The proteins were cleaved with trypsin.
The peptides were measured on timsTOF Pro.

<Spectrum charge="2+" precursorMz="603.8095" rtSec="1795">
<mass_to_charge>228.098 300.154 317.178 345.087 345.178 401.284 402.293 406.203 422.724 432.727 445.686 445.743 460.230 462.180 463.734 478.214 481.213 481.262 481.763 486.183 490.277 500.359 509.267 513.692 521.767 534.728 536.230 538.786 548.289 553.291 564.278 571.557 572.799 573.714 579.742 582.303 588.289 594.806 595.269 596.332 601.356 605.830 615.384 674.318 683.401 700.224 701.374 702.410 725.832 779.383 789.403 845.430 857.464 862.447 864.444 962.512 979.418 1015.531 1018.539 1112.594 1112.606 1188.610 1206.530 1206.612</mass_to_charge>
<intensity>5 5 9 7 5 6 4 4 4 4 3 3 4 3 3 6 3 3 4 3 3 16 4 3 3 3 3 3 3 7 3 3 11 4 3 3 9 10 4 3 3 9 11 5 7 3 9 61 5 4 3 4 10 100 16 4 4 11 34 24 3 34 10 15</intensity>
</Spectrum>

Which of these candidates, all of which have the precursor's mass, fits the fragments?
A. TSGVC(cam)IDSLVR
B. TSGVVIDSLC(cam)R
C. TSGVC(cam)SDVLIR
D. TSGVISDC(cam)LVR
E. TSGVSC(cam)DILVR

TSGVC(cam)SDVLIR, labeled C.

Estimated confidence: 99%
Explained peaks:
228.098 b3-H2O
345.178 b4
401.284 y3
422.724 y7-H2O 2+
481.262 y8 2+
500.359 y4
553.291 y10 2+
594.806 p-H2O 2+
615.384 y5
702.410 y6
862.447 y7
1018.539 y9
1206.612 p